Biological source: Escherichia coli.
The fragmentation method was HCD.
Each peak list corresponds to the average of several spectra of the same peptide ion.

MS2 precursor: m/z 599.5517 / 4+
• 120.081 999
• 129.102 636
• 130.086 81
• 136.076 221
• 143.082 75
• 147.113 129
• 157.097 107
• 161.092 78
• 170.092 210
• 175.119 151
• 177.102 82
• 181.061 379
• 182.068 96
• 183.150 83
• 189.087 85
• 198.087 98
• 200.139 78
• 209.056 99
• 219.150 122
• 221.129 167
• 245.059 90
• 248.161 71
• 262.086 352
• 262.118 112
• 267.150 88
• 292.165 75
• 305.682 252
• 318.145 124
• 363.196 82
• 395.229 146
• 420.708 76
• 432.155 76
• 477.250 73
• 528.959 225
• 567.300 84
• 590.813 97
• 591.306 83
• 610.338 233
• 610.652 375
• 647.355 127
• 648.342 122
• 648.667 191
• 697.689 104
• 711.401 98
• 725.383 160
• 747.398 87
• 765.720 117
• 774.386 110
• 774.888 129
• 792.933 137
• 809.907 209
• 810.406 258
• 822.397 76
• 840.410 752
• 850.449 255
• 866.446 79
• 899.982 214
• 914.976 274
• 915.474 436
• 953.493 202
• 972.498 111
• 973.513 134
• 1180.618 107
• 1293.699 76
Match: NM(ox)STFVDYKINLIDDSKFTK
Posterior probability: 99%
Other possibilities: none found
Modified residues: oxidation on M2 | Elemental formula: C107H167N25O35S | Monoisotopic mass: 2394.1777 Da | Order not fixed by the main ion series: N1-M2, S3-T4, N11-L12, S16-K17
Matched peaks: imm(F) (120.081), y(1)-H2O (129.102), y(1)-NH3 (130.086), imm(Y) (136.076), y(1) (147.113), int ST-CO (161.092), int ST (189.087), b(2)-CH4SO (198.087), b(2)-NH3 (245.059), y(2) (248.161), b(2) (262.086), int YK (292.165), y(5)²⁺ (305.682), y(6)²⁺ (363.196), y(3) (395.229), y(7)²⁺ (420.708), b(4)-H2O (432.155), y(8)²⁺ (477.250), y(13)³⁺ (528.959), y(14)³⁺ (567.300), y(10)²⁺ (590.813), y(10)²⁺ M+1 (591.306), y(11)²⁺ (647.355), y(12)²⁺ (711.401), y(6) (725.383), y(13)²⁺ (792.933), y(7)-H2O (822.397), y(7) (840.410), y(14)²⁺ (850.449), y(15)²⁺ (899.982), y(8) (953.493), y(16)²⁺ (973.513), y(10) (1180.618), y(11) (1293.699)